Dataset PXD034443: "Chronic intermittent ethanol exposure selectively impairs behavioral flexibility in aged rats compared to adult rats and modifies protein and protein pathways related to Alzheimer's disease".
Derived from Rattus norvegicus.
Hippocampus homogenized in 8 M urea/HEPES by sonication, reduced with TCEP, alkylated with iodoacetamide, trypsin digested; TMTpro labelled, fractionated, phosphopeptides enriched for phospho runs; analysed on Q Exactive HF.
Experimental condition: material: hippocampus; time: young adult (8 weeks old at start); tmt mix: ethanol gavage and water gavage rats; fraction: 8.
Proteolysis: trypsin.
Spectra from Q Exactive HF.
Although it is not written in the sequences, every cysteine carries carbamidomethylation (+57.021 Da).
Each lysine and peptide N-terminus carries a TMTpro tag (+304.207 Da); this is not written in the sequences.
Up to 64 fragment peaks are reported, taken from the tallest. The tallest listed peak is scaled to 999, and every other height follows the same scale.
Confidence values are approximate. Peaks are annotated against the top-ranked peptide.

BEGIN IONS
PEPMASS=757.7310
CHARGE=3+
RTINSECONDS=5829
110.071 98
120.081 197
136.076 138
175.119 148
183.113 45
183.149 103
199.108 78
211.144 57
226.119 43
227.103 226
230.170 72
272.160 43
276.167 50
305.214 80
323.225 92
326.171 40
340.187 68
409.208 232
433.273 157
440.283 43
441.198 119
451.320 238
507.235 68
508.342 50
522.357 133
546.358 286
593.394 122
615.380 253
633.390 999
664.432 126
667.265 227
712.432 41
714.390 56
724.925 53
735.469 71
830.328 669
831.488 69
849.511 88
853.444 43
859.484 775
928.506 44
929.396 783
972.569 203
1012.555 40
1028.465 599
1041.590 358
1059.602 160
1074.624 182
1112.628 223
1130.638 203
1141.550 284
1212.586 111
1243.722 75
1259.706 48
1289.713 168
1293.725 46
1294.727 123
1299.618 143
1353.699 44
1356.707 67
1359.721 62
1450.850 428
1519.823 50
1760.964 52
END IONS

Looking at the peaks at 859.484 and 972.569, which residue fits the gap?
Delta = 113.085; match: leucine or isoleucine (L/I) (residue mass 113.084).

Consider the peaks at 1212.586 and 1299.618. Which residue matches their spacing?
The spacing comes out at 87.032. That corresponds to serine (S), residue mass 87.032.

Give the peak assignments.
633.390 is b3, 929.396 is y7, 859.484 is b5, 830.328 is y6, 1028.465 is y8, 1041.590 is b7-H2O, 546.358 is b2, 1141.550 is y9, 615.380 is b3-H2O, 667.265 is y5, 227.103 is internal-PE, 1112.628 is b8-H2O, 972.569 is b6, 1130.638 is b8, 1059.602 is b7, 433.273 is b1, 175.119 is y1, 1299.618 is y11, 136.076 is imm Y, 1212.586 is y10, 305.214 is cleaved tag, 199.108 is internal-PE-CO, 1243.722 is b9, 831.488 is a5, 340.187 is internal-PEL, 507.235 is y4, 276.167 is y2, 272.160 is internal-LSA, 712.432 is b4-H2O

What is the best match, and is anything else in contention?
QISPELSALVVYCCATR [very high, 99%]

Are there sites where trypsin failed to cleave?
None.

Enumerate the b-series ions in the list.
b1, b2, b3, b5, b6, b7, b8 and b9.